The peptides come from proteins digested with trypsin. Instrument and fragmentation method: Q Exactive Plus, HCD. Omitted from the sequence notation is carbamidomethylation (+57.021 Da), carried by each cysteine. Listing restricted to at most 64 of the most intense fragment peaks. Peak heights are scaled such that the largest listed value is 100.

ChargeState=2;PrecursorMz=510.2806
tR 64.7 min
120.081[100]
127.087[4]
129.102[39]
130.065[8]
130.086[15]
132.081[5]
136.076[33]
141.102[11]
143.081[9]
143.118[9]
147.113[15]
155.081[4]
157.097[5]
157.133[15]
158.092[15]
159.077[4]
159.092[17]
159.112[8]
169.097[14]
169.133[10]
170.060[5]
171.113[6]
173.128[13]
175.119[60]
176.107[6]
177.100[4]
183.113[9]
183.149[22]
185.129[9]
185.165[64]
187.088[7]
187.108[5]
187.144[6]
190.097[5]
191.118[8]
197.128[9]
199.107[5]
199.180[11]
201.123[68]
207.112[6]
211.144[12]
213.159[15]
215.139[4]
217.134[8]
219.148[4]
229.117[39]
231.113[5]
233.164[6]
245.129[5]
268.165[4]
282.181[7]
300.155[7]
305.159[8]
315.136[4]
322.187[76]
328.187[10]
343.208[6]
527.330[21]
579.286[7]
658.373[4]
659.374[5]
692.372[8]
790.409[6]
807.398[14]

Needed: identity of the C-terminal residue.
Arginine, written R.

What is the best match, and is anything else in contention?
1. VIDLAADFR (prob. 95%)

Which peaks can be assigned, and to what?
120.081	F immonium
158.092	y1-NH3
175.119	y1
185.165	a2
213.159	b2
300.155	internal DLA
305.159	y2-NH3
322.187	y2
328.187	b3
579.286	y5
692.372	y6
807.398	y7

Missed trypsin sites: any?
There are none.

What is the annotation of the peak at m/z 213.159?
The ion observed at m/z 213.159 is b2. It represents the first 2 residues (VI), charge 1+.

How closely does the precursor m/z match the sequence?
The computed m/z is 510.2796; the error is therefore +1.9 ppm.